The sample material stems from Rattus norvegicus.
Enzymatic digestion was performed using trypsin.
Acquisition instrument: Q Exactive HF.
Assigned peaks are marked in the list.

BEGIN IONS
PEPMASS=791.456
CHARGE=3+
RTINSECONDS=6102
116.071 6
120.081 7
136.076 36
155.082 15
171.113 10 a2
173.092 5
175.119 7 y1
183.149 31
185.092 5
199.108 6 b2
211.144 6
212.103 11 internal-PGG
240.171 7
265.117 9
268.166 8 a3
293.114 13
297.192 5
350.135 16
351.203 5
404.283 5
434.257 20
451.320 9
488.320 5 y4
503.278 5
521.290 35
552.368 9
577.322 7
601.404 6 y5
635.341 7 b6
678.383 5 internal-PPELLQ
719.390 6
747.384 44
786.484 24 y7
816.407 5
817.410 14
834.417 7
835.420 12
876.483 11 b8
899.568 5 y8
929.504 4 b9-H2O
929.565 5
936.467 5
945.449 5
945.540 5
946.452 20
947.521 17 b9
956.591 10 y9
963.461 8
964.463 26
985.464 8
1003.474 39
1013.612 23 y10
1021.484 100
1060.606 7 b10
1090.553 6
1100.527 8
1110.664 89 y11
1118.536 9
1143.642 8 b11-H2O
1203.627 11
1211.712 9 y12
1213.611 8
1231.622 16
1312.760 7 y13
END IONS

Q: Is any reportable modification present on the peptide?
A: Negative.

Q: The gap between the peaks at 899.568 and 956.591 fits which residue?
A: The step is 57.023; glycine (G) has residue mass 57.021 and matches it.

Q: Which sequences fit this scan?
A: {"TPPPELLQALTTPGGLGQLTLVR": 0.99}

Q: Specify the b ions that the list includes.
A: b2, b6, b8, b9 and b10.

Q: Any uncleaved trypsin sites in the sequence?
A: None present.

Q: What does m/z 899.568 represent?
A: Peak m/z 899.568 -> y8: the last 8 residues (LGQLTLVR), charge 1+.

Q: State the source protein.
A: Huntingtin (Htt, P51111), residues 356 to 378.